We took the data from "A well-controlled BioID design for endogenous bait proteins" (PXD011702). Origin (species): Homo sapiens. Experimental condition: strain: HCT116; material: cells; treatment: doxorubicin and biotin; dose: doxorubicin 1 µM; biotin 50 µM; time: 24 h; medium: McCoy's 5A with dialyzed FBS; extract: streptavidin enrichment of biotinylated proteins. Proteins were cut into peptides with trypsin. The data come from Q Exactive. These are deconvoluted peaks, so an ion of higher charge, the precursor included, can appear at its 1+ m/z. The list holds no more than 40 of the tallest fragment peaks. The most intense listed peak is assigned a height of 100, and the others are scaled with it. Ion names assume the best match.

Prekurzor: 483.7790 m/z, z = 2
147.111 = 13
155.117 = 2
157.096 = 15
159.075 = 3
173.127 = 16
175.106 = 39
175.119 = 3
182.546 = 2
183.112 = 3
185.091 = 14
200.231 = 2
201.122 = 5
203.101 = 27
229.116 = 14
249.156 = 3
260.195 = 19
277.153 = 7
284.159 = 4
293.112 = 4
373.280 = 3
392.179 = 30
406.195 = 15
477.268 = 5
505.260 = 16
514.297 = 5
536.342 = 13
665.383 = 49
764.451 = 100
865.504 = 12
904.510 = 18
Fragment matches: 147.111: y1, 260.195: y2, 373.280: y3, 536.342: y4, 665.383: y5, 764.451: y6, 865.504: y7, 203.101: b2, 185.091: b2-H2O, 284.159: b3-H2O, 175.106: a2, 173.127: int(TV-CO), 183.112: int(TV-H2O), 201.122: int(TV), 229.116: int(VE), 249.156: int(YL-CO), 277.153: int(YL), 293.112: int(EY), 392.179: int(VEY), 406.195: int(EYL), 505.260: int(VEYL)
Putative IDs:
- TTVEYLIK | 99%
Molecular formula: C45H75N9O14; Error: +0.1 ppm; Share of listed intensity explained: 88%; Cleavages seen: 7 of 7; Protein's organism: Homo sapiens; Measured neutral mass: 965.543 Da; Stretches of unproven order: none